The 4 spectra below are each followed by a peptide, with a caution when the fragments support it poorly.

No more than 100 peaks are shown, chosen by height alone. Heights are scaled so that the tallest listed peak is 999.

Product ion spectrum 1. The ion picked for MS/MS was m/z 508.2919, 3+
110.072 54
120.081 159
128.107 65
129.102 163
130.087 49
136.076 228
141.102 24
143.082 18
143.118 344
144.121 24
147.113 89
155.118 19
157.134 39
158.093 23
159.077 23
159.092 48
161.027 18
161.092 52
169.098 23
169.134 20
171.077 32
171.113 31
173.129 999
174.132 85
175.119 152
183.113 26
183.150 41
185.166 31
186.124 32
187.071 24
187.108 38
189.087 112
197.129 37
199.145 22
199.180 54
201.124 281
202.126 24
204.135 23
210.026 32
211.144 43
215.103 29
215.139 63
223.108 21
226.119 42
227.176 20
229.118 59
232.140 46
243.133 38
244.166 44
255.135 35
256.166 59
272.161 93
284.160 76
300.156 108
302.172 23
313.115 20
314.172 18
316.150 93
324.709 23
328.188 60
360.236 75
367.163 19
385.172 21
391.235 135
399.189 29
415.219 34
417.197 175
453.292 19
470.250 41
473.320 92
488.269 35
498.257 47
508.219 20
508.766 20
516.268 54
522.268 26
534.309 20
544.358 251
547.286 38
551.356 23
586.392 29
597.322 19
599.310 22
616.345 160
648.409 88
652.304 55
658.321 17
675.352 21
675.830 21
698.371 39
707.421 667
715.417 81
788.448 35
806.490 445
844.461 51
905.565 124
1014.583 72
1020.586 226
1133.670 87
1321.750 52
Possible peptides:
1. TVTAIKTGFSAQIGK at M+1 (confidence 25%)
2. none of these (confidence 75%)
Peak assignments:
F immonium: 120.08
y1-H2O: 129.10
y1-NH3: 130.09
y1: 147.11
a2: 173.13
a2 M+1: 174.13
b2-H2O: 183.11
y2-H2O: 186.12
y2-NH3: 187.11
b2: 201.12
b2 M+1: 202.13
y2: 204.14
internal VTA: 272.16
b3-H2O: 284.16
b3: 302.17
y13: 1321.75

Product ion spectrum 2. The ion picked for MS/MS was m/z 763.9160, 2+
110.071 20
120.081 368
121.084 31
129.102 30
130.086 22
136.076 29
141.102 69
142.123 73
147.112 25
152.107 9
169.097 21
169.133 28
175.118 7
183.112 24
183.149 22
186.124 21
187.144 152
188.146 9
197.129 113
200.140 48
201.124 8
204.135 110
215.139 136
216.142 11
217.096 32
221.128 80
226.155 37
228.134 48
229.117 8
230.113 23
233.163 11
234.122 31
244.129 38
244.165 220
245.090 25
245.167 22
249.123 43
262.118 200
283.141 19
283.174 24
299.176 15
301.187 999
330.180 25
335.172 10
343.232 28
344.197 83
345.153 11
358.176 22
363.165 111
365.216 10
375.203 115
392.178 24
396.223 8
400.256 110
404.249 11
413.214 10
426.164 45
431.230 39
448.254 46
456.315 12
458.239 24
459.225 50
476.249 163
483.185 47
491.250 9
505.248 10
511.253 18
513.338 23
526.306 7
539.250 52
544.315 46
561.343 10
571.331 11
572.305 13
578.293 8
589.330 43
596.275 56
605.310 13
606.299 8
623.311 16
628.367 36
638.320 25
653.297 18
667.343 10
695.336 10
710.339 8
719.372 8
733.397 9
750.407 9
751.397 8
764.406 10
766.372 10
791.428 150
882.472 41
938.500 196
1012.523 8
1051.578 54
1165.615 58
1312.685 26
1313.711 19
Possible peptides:
1. ITFNLFYD(+57.02)IVPK (confidence 40%)
2. ITFNLFYDIVPK(+57.02) (confidence 25%)
3. none of these (confidence 35%)
Same sequence; the site is what is uncertain.
Peak assignments, taking the likeliest candidate:
F immonium: 120.08
F immonium M+1: 121.08
y1-H2O: 129.10
y1-NH3: 130.09
Y immonium: 136.08
y1: 147.11
a2: 187.14
a2 M+1: 188.15
b2-H2O: 197.13
b2: 215.14
b2 M+1: 216.14
y2-H2O: 226.16
y2: 244.17
y2 M+1: 245.17
y3: 343.23
b3-H2O: 344.20
internal TFN-H2O: 345.15
internal TFN: 363.17
internal FNL: 375.20
a4: 448.25
y4: 456.32
b4-H2O: 458.24
b4-NH3: 459.23
b4: 476.25
internal FYD(+57.02): 483.19
b5-NH3: 572.31
b5: 589.33
y5: 628.37
b6-NH3: 719.37
y6: 791.43
y7: 938.50
y8: 1051.58
y9: 1165.62
y10: 1312.69

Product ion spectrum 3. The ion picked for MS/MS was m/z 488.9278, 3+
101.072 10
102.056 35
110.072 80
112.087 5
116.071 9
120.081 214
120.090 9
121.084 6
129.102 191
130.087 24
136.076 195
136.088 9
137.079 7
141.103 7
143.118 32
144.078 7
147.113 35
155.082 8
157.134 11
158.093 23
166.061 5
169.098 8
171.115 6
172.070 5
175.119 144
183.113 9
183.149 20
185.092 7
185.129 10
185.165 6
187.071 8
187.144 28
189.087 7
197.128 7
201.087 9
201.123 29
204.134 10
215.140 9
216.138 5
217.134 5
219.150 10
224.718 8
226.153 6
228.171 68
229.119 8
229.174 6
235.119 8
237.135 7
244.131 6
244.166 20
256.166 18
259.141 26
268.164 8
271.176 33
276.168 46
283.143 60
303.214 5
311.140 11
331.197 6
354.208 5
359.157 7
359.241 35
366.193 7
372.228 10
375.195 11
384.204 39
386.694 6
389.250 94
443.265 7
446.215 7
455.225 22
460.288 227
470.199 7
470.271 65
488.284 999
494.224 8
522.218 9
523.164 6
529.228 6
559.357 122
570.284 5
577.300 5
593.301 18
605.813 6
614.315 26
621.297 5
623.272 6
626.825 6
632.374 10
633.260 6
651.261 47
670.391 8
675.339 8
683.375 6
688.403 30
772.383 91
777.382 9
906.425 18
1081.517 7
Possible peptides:
1. (+57.02)-VVKDDYEVALTR (confidence 65%)
2. none of these (confidence 35%)
Peak assignments:
E immonium: 102.06
R-NH3 immonium: 112.09
a1: 129.10
Y immonium: 136.08
Y immonium M+1: 137.08
internal VA-CO: 143.12
internal AL-CO: 157.13
y1-NH3: 158.09
internal VA: 171.12
y1: 175.12
internal AL: 185.13
internal LT-CO: 187.14
internal LT-H2O: 197.13
internal EV-CO: 201.12
internal LT: 215.14
a2: 228.17
internal EV: 229.12
a2 M+1: 229.17
internal KD: 244.13
b2: 256.17
y2-NH3: 259.14
y5-H2O²⁺: 271.18
y2: 276.17
internal KDD: 359.16
y3-NH3: 372.23
y3: 389.25
y4-NH3: 443.27
y4: 460.29
internal KDDY: 522.22
internal DDYE: 523.16
y5: 559.36
b5: 614.32
y6-H2O: 670.39
y6: 688.40
b6: 777.38
b7: 906.43
y9: 1081.52

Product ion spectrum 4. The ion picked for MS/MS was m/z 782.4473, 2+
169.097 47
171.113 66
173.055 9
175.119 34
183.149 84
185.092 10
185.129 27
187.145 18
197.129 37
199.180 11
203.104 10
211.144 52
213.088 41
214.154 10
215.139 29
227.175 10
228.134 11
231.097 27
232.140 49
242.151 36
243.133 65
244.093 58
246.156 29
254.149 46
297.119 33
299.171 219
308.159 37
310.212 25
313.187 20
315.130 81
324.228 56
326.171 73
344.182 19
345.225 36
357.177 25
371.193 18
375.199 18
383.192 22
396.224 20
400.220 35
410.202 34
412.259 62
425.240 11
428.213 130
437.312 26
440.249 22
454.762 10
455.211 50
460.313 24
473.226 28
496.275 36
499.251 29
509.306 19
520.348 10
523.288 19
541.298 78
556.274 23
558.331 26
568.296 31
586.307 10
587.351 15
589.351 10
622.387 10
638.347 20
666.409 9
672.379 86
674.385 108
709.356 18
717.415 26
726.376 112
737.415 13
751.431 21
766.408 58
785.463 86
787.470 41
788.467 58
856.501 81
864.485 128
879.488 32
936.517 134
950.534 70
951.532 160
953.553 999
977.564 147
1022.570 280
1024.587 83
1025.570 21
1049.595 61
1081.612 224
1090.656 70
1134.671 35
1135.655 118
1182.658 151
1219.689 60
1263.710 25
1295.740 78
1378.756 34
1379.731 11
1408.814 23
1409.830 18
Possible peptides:
1. ETIEILFQESLIK at M+1 (confidence 90%)
Modifications: none
Peak assignments:
a2: 203.10
b2-H2O: 213.09
b2: 231.10
b3-H2O: 326.17
b3: 344.18
b4-H2O: 455.21
y4: 460.31
b4: 473.23
b5-H2O: 568.30
b5: 586.31
y5: 589.35
y6: 717.42
y7: 864.49
y8: 977.56
y9: 1090.66
y10: 1219.69

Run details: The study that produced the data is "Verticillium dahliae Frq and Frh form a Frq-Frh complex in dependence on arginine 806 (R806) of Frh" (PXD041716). The biological material was derived from Verticillium dahliae JR2. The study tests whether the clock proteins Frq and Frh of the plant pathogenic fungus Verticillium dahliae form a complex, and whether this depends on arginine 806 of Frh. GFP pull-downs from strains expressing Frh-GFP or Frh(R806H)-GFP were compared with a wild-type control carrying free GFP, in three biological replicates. Mycelia grown 2 days in simulated xylem medium in light; GFP-trap pull-down; chloroform-methanol extraction; trypsin digestion with RapiGest; StageTip cleanup; LC-MS/MS on Q Exactive HF (HCD); MaxQuant/Perseus label-free analysis. Proteolysis was carried out with trypsin. Instrument for these spectra: Q Exactive HF. Multiply charged fragments may be listed at their singly charged m/z, since the data were charge-deconvoluted.